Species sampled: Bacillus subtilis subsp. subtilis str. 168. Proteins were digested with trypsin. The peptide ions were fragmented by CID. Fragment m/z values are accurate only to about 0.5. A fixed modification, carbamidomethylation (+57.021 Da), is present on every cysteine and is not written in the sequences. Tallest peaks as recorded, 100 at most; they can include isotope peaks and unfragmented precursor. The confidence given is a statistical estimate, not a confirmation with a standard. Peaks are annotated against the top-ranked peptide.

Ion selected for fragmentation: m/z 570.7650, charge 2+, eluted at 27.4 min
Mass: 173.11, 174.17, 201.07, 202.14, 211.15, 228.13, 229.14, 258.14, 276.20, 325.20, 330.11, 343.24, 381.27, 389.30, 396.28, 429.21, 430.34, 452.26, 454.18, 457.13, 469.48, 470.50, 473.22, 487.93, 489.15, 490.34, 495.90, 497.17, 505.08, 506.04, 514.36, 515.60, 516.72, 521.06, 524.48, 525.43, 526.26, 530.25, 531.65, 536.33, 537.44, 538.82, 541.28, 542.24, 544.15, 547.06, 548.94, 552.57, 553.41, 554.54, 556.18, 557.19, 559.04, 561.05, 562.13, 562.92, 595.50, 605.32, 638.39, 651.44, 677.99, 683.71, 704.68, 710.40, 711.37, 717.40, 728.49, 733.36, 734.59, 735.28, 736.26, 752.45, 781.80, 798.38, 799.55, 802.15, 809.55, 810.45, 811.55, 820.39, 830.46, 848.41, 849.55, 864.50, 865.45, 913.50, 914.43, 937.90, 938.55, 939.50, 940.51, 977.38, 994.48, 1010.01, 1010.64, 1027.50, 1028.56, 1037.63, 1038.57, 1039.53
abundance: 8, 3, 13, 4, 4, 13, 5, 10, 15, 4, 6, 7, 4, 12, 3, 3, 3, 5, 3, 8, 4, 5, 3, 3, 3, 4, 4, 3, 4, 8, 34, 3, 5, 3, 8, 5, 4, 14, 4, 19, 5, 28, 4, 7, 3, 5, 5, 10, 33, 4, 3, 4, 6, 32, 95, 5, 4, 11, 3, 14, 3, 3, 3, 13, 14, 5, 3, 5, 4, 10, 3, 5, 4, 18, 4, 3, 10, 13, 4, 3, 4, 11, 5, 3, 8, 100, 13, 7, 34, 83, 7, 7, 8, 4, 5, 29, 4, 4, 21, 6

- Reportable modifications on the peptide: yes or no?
  Yes, oxidation on M4.

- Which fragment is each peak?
  - 276.20: y2 +EK
- 389.30: y3 +I
- 536.33: y4 +F
- 651.44: y5 +D
- 798.38: y6 +M[Oxidation]
- 913.50: y7 +D
- 1027.50: y8 +N
- 514.36: y8 2+
- 228.13: b2 +LN
- 343.24: b3 +D
- 490.34: b4 +M[Oxidation]
- 605.32: b5 +D
- 752.45: b6 +F
- 865.45: b7 +I
- 994.48: b8 +E
- 258.14: y2-H2O
- 211.15: b2-NH3
- 325.20: b3-H2O
- 473.22: b4-NH3
- 735.28: b6-NH3
- 848.41: b7-NH3
- 562.13: parent-H2O 2+
- 537.44: y4 iso1
- 736.26: b6-NH3 iso1
- 799.55: y6 iso1
- 849.55: b7-NH3 iso1
- 914.43: y7 iso1
- 1028.56: y8 iso1

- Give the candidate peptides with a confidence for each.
  LNDM[Oxidation]DFIEK - near certain